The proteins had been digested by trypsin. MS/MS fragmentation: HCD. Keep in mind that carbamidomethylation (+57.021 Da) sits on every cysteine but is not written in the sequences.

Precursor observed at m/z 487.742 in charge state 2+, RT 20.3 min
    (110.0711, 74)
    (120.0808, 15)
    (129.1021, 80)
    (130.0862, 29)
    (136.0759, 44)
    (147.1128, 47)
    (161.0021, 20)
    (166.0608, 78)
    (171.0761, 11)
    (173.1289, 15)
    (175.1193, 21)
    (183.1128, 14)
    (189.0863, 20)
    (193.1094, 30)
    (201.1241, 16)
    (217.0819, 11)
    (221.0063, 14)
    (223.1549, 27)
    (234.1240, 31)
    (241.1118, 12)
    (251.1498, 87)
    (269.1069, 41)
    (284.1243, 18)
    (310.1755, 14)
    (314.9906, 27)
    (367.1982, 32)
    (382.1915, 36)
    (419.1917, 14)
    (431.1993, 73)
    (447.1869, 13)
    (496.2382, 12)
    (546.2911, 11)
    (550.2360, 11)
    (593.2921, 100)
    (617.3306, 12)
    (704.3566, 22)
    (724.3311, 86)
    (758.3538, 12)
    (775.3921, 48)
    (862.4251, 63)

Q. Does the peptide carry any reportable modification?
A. No reportable modification.

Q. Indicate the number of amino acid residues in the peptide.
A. 8 residues in total.

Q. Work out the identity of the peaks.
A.
147.1128 → y_1
310.1755 → y_2
367.1982 → y_3
496.2382 → y_4
593.2921 → y_5
724.3311 → y_6
431.1993 → y_7(2+)
251.1498 → b_2
382.1915 → b_3
129.1021 → y_1-H2O
130.0862 → y_1-NH3
223.1549 → a_2
241.1118 → int(HM-CO)
269.1069 → int(HM)
284.1243 → int(PEG)
447.1869 → int(PEGY)
110.0711 → immonium H
136.0759 → immonium Y

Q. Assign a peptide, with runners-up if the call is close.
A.
1. IHMPEGYK | 0.99
Further peaks fit a co-eluting peptide: ISASAEELR/2 at m/z 488.26, with y_1 175.1193, b_2 201.1241, y_4 546.2911, y_6 704.3566, y_7 775.3921, y_8 862.4251